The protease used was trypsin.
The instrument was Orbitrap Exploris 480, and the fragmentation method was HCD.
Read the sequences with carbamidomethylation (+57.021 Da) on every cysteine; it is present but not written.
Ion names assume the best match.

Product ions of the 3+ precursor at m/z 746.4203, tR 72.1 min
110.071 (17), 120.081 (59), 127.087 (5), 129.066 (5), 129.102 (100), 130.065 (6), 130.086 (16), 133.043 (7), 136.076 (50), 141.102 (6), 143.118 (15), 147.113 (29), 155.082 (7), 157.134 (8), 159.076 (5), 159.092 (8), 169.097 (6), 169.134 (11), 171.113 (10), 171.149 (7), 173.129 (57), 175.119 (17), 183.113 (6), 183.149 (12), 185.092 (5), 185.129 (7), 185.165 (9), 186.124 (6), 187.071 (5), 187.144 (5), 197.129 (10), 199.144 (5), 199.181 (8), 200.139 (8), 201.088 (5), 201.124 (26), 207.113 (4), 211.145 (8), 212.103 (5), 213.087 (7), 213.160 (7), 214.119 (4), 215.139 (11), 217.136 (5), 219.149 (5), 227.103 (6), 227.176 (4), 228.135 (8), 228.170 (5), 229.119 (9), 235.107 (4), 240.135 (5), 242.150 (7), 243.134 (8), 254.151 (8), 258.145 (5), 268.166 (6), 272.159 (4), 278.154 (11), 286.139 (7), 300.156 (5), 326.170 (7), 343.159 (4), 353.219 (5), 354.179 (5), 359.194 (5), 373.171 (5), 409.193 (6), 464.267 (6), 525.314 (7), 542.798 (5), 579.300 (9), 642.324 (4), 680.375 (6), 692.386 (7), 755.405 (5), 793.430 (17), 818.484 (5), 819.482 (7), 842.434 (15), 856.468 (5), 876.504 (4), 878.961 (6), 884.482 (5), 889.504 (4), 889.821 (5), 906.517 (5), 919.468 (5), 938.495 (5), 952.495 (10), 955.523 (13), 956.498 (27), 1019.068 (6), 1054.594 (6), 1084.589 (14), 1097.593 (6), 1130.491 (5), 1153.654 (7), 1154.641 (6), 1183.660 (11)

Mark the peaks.
y1-18 129.102
y1-17 130.086
Y immonium 136.076
y1 147.113
a2 173.129
b2-18 183.113
b2 201.124
b3-18 240.135
TIG-18 internal 254.151
b3 258.145
TIG internal 272.159
y2 278.154
LGD internal 286.139
b4 373.171
y3 409.193
y9(2+) 542.798
y5 579.300
y6 692.386
y7 793.430
b8 842.434
y15(2+) 876.504
b17-17(2+) 906.517
b9-17 938.495
b9 955.523
y8 956.498
y18(2+) 1019.068
b10 1054.594
y9 1084.589
b11 1153.654
y10 1183.660

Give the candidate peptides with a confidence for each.
- SLGDLKNNLVVKYTIGLMMK - 99%

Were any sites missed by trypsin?
2 missed, following K6 and K12.

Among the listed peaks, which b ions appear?
b2, b3, b4, b8, b9, b10 and b11.

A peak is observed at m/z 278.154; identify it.
The peak at m/z 278.154 is assigned to y2, which represents the last 2 residues (MK), charge 1+.